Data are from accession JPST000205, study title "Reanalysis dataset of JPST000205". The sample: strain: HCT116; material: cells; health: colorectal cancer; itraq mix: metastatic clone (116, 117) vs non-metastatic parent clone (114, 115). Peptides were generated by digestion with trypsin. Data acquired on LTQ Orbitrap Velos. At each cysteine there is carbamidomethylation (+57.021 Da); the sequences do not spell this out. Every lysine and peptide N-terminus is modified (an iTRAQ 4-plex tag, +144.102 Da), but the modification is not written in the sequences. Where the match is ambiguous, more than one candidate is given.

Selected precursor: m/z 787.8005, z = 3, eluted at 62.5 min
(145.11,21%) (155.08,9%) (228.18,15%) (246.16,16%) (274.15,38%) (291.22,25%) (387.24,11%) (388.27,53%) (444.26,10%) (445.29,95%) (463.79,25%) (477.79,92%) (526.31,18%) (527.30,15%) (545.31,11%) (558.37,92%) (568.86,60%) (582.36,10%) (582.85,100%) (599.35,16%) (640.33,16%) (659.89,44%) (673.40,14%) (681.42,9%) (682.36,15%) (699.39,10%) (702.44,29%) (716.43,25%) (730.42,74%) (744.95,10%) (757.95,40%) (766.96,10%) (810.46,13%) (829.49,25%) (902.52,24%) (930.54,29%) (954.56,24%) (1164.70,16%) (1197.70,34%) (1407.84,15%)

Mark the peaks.
291.22: y1+ +K, 388.27: y2+ +P, 445.29: y3+ +G, 558.37: y4+ +I, 673.40: y5+ +D, 730.42: y6+ +G, 829.49: y7+ +V, 930.54: y8+ +T, 1197.70: y11+ +PGI, 599.35: y11++, 1407.84: y13+ +PL, 274.15: b1+ +E, 387.24: b2+ +I, 444.26: b3+ +G, 545.31: b4+ +T, 682.36: b5+ +H, 954.56: b6+ +K, 477.79: b6++, 526.31: b7++ +P, 1164.70: b8+ +L, 582.85: b8++, 659.89: b10++ +PG, 716.43: b11++ +I, 766.96: b12++ +T, 902.52: b15++ +VGD, 527.30: b4-H2O+, 757.95: b12-H2O++, 246.16: a1+, 155.08: internal PG, 145.11: tag ion

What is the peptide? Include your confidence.
EIGTHKPLPGITVGDIGPK [99%]

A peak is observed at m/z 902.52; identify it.
The signal at m/z 902.52 corresponds to b15++, namely the first 15 residues (EIGTHKPLPGITVGD), charge 2+.